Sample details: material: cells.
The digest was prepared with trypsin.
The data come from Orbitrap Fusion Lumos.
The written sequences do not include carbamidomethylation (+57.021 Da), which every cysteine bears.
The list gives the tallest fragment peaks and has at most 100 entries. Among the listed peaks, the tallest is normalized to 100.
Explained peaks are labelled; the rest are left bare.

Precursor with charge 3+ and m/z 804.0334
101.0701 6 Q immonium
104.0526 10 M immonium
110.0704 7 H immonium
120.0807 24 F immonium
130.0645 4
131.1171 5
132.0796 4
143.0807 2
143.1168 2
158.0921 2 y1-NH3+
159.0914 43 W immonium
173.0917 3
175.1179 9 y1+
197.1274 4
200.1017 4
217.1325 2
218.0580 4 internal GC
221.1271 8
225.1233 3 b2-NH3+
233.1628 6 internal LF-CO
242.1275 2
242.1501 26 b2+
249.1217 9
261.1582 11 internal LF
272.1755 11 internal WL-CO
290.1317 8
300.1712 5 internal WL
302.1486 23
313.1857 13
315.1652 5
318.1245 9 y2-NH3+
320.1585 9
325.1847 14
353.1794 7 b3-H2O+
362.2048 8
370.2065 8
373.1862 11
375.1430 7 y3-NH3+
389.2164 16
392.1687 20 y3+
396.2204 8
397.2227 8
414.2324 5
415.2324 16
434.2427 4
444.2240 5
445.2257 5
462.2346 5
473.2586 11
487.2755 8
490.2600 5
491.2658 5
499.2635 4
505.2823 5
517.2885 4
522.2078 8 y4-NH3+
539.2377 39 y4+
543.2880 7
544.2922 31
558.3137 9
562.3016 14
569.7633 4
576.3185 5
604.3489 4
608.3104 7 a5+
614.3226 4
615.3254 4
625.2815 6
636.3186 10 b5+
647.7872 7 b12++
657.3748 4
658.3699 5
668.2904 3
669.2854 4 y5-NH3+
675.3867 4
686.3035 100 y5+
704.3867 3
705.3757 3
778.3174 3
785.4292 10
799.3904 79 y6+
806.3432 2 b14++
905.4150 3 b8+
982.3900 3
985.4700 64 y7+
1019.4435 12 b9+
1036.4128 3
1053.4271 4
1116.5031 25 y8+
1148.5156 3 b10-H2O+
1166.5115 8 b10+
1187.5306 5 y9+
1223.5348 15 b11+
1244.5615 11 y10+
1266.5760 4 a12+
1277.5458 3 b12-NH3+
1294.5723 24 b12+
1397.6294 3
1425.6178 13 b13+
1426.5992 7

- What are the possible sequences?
  LQEQHPDGNFGAMWLFFGCR
Match confidence: 99%